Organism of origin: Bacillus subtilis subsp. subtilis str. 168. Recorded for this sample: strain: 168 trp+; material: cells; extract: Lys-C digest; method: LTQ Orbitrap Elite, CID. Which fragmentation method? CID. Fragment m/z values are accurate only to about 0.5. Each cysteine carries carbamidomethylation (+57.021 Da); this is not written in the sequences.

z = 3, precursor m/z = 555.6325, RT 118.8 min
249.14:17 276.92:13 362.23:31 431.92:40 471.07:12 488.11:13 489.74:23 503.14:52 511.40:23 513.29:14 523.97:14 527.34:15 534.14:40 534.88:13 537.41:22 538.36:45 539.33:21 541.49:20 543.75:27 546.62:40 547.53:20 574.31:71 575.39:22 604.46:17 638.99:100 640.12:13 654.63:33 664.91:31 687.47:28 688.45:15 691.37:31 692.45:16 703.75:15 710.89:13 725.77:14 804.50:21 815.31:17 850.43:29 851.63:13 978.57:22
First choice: no confident match
Measured neutral mass: 1663.876 Da